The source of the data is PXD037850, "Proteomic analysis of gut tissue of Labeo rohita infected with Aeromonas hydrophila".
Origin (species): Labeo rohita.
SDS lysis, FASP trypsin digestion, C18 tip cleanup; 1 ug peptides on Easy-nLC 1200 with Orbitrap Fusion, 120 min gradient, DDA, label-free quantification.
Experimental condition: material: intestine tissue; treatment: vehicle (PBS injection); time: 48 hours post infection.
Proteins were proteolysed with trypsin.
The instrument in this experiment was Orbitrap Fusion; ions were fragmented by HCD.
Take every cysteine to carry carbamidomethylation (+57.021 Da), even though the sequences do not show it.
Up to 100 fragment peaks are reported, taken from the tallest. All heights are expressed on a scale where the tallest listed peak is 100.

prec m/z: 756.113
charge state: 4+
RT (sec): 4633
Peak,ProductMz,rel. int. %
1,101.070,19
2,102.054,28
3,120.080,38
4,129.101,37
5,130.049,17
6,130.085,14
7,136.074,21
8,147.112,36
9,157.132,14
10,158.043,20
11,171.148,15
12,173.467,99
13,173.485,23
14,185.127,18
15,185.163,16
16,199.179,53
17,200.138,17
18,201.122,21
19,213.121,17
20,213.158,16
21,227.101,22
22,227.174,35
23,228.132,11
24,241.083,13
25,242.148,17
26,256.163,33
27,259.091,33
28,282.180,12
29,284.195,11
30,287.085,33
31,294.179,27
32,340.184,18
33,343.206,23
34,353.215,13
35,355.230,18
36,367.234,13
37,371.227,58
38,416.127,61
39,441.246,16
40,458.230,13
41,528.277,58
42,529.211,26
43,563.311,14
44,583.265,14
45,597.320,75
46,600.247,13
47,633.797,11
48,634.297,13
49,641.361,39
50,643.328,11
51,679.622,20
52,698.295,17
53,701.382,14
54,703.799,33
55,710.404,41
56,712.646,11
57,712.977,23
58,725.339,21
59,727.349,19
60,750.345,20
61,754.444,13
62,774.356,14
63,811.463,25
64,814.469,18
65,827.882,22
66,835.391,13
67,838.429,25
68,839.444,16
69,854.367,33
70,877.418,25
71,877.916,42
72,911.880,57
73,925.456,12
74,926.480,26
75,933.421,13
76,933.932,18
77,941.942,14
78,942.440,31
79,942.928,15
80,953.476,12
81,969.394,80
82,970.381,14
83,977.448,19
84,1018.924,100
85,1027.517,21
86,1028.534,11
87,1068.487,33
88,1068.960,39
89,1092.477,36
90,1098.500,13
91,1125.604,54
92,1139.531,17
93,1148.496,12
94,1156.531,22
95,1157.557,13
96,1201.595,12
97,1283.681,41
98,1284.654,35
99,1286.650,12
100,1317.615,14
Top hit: KIEPELQDDAEVNSHDSSTN(+0.98)GLISFFK [0.95]
Modifications: deamidation on N20
Share of listed intensity explained: 34%
Bond coverage: 19 of 26
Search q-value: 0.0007
Peak identities: 101.070 [imm(Q)], 102.054 [imm(E)], 120.080 [imm(F)], 129.101 [y1-H2O], 130.085 [y1-NH3], 147.112 [y1], 284.195 [int(GLI)], 294.179 [y2], 340.184 [int(IEP)], 353.215 [b3-H2O], 371.227 [b3], 441.246 [y3], 528.277 [y4], 583.265 [int(PELQD)], 597.320 [b5], 641.361 [y5], 698.295 [int(PELQDD)], 710.404 [b6], 727.349 [y13++], 754.444 [y6], 811.463 [y7], 827.882 [y15++], 877.418 [y16++], 877.916 [y16++ 13C], 926.480 [y8], 933.421 [y17-NH3++], 941.942 [y17++], 942.440 [y17++ 13C], 953.476 [b8], 977.448 [y18++], 1092.477 [y20++], 1201.595 [y11]